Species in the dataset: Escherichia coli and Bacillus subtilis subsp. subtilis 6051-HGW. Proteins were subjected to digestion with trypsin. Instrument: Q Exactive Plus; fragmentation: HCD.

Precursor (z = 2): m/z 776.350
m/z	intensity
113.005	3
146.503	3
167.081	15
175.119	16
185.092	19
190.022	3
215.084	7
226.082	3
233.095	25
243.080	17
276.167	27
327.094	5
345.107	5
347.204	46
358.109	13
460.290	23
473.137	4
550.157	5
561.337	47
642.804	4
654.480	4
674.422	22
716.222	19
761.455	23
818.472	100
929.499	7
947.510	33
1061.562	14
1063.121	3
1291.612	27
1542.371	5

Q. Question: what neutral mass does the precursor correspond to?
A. Using (m/z − 1.00728) × 2, the mass is 1550.685 Da.

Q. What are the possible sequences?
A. EMDDNEGSLTLATR
Certainty: 0.99
Runners-up: none

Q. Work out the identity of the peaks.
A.
175.119 y1
276.167 y2
347.204 y3
460.290 y4
561.337 y5
674.422 y6
761.455 y7
818.472 y8
947.510 y9
1061.562 y10
1291.612 y12
929.499 y9-18
243.080 b2-18
358.109 b3-18
473.137 b4-18
716.222 b6-18
233.095 a2
345.107 int DDN